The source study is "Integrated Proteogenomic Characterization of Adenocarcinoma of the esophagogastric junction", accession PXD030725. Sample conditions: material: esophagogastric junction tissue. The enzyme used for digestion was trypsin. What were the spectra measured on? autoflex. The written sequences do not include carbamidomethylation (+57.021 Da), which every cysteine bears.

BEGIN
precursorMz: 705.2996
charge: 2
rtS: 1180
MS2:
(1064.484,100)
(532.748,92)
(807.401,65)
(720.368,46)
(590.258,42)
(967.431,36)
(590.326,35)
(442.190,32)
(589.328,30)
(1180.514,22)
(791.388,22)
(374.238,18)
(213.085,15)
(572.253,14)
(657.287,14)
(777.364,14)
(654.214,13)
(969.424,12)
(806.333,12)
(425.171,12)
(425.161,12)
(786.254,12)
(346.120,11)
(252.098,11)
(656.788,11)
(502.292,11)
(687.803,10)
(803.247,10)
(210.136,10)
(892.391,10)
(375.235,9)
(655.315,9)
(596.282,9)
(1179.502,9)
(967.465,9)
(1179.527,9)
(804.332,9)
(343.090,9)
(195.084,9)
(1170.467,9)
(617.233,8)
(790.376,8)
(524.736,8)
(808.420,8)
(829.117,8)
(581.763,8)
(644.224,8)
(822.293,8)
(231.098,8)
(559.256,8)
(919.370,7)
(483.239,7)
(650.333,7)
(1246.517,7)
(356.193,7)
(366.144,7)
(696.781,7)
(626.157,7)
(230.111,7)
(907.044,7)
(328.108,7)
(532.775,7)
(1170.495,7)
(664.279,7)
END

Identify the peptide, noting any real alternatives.
ETDPCSMSQLNK
ID confidence: very strong

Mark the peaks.
y3 (374.24); y4 (502.29); y5 (589.33); y6 (720.37); y7 (807.40); y8 (967.43); y9 (1064.48); y9²⁺ (532.75); y10 (1179.50); y10²⁺ (590.26); b2 (231.10); b3 (346.12); y7-NH3 (790.38); b2-H2O (213.09); internal QLN (356.19)

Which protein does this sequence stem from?
Mucin-6 (MUC6, Q6W4X9), residues 574 to 585.

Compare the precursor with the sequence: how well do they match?
Error -8.2 ppm vs. calculated m/z 705.3054.